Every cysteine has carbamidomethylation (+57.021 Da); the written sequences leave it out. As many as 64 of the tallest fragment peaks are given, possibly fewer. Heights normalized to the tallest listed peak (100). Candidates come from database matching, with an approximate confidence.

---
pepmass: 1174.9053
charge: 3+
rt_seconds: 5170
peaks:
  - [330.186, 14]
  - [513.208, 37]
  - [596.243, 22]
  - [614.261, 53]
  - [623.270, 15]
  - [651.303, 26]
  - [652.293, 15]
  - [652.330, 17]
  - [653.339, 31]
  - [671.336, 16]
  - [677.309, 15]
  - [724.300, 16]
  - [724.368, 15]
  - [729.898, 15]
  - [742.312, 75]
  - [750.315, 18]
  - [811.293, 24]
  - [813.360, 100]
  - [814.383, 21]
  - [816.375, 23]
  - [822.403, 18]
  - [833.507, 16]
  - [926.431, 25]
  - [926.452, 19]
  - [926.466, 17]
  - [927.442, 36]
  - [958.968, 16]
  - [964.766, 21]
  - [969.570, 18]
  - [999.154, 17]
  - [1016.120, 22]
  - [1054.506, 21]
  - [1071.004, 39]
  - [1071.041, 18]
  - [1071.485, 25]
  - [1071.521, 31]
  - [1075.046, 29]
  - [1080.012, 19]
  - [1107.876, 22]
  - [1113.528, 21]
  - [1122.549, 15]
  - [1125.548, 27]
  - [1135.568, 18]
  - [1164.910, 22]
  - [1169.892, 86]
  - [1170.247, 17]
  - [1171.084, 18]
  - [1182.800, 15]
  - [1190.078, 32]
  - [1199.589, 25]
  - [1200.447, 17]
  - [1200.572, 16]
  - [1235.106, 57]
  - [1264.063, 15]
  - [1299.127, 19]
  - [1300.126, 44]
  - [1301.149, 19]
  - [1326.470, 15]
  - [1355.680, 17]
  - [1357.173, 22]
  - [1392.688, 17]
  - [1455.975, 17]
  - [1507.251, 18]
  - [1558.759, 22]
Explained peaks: 513.208 [b4]; 596.243 [b5-H2O]; 614.261 [b5]; 724.300 [b6-H2O]; 742.312 [b6]; 813.360 [b7]; 926.452 [b8]; 1054.506 [b9]; 1071.004 [y18++]; 1125.548 [b10]; 1171.084 [y20++]; 1199.589 [y21++]; 1235.106 [y22++]; 1299.127 [y23++]; 1355.680 [y24++]
Candidates, best first:
  AMYFTQALQAGTVWVNTYNIVTCHTPFGGFK, probability 0.90
Modifications: only the fixed ones | Theoretical neutral mass: 3521.6901 Da | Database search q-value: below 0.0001 | Organism: Homo sapiens

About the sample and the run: Taxon: Homo sapiens. Proteins were digested with trypsin. Which instrument? autoflex.